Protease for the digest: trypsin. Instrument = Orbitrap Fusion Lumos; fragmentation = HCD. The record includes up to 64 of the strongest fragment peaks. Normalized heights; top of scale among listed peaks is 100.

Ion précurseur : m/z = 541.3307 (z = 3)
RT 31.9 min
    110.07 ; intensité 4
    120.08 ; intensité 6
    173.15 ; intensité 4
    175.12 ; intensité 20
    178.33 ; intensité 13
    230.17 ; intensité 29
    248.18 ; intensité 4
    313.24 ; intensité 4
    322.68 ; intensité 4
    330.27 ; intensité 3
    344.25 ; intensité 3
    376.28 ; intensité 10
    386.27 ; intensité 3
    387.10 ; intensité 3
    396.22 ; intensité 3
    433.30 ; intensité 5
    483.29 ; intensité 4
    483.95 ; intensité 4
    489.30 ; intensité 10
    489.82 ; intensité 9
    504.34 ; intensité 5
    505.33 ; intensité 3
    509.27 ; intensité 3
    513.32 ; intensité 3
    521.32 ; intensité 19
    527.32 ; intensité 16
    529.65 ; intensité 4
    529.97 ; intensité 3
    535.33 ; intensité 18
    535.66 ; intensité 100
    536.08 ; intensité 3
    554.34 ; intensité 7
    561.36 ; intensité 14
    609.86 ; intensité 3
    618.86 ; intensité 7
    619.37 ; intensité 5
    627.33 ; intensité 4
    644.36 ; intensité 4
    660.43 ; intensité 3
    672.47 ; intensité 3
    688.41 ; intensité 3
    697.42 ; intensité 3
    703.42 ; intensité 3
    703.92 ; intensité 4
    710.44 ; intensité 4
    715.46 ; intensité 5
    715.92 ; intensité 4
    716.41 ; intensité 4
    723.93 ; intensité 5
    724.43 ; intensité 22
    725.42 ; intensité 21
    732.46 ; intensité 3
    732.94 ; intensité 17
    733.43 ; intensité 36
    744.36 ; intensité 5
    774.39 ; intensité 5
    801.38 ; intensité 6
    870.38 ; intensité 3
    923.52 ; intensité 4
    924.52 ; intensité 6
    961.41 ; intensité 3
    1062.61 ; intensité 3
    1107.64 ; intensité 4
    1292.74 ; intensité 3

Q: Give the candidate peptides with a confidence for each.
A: [TMT6plex]-REEFVSIK[TMT6plex]R (confidence 98%)

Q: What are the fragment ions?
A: y1 175.12; y6^2 489.82; y7^2 554.34; y8^2 618.86; b1 386.27; b3 644.36; b3^2 322.68; b4^2 396.22; b8^2 724.43; y4-17 715.46; y8-18^2 609.86; b3-17 627.33; b4-17 774.39; b8-17^2 715.92; p-18^3 535.33; p-17^3 535.66; imm(F) 120.08; whole tag 230.17

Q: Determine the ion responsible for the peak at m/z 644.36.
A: The ion b3 accounts for m/z 644.36: the first 3 residues (REE), charge 1+.